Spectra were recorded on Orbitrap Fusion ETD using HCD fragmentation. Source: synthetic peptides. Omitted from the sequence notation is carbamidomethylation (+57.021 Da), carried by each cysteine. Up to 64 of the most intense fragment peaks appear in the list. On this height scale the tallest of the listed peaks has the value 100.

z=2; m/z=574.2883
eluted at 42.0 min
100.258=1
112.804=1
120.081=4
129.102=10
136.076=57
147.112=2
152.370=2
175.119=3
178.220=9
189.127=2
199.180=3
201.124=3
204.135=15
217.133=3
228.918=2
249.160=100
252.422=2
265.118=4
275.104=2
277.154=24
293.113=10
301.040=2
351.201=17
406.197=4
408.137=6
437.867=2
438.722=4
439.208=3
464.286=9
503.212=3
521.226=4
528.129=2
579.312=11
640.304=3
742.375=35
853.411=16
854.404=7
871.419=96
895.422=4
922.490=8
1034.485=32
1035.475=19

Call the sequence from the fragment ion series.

The precursor has m/z 574.2883 and charge 2+, which gives a neutral mass of 1146.562 Da.

In the y series, reading runs from the C-terminus and begins at water plus a proton (19.018):
y1 147.112: +128.094 = K
y2 204.135: +57.023 = G
y3 351.201: +147.066 = F
y4 464.286: +113.085 = L/I
y5 579.312: +115.026 = D
y6 742.375: +163.063 = Y
y7 871.419: +129.044 = E
y8 1034.485: +163.066 = Y
Mass difference, last y ion to MH+: 113.08 = L/I

Reading from the N-terminal end, the b series starts at a proton (1.007):
b2 277.154: +276.147 = maybe L/I + Y; order not shown
b3 406.197: +129.043 = E

We match the spectrum to LYEYDLFGK, calculated mass 1146.560 Da. The mass differences alone cannot distinguish L from I.

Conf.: near certain, 99%
Matched peaks:
y(1) 147.112
y(2) 204.135
y(3) 351.201
y(4) 464.286
y(5) 579.312
y(6) 742.375
y(7) 871.419
y(8) 1034.485
b(2) 277.154
b(3) 406.197
y(1)-H2O 129.102
y(7)-H2O 853.411
a(2) 249.160
int YE-CO 265.118
int YE-H2O 275.104
int YE 293.113
int EYD 408.137
int EYDL 521.226
F immonium 120.081
Y immonium 136.076